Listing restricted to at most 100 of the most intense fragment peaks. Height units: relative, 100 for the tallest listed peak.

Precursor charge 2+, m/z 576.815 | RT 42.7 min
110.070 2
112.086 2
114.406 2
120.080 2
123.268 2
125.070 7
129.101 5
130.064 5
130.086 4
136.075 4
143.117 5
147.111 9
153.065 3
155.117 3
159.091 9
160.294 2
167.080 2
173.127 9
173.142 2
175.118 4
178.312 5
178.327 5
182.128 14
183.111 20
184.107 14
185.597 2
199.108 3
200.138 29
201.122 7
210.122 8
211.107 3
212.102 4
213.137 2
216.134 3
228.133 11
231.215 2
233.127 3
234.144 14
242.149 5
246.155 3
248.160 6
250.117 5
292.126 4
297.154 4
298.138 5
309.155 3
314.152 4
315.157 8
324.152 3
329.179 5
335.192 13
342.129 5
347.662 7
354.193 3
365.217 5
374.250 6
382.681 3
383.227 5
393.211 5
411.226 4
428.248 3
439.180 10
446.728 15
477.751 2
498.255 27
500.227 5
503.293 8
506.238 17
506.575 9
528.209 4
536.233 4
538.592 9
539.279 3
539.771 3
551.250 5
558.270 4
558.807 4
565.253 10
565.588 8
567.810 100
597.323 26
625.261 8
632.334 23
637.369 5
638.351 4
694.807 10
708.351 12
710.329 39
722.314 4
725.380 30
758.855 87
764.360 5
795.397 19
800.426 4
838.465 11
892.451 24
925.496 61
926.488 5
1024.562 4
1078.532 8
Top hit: QVSLQVYSTK, probability 99%
Mods: none; Chemical formula: C51H85N13O17; Calculated monoisotopic mass: 1151.6186 Da; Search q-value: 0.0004; Observed mass: 1151.615 Da; Order taken from the database: none
What each peak is: y1-H2O = 129.101, y1-NH3 = 130.086, imm(Y) = 136.075, y1 = 147.111, SL-CO internal = 173.127, SL-H2O internal = 183.111, a2 = 200.138, SL internal = 201.122, b2-H2O = 210.122, b2-NH3 = 211.107, b2 = 228.133, LQ internal = 242.149, y2 = 248.160, b3-H2O = 297.154, b3-NH3 = 298.138, SLQ internal = 329.179, y3 = 335.192, y6-H2O^2 = 354.193, b4-NH3 = 411.226, b4 = 428.248, y4 = 498.255, b5-NH3 = 539.279, prec-H2O^2 = 567.810, y5 = 597.323, b6-H2O = 637.369, b6-NH3 = 638.351, y6-NH3 = 708.351, y6 = 725.380, b7-H2O = 800.426, y7 = 838.465, y8 = 925.496, y9 = 1024.562
Likely also present: NPPPEDWPYEEARK, 3+, precursor 576.60. Ions: b2 = 212.102, b3 = 309.155, y3 = 374.250, y4 = 503.293, y5 = 632.334, y6 = 795.397, y7 = 892.451, y8 = 1078.532

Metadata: Species listed for the study: Yarrowia lipolytica and Rhodotorula toruloides. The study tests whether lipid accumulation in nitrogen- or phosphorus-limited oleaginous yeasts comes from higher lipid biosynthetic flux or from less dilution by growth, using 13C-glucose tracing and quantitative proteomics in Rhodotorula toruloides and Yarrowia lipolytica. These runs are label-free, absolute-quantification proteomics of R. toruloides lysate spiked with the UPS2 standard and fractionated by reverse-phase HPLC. Sample details: strain: IFO0880; material: cells; method: label-free data-dependent acquisition, Orbitrap Fusion Lumos. Enzymatic digestion was performed using trypsin. Fragmentation method: HCD.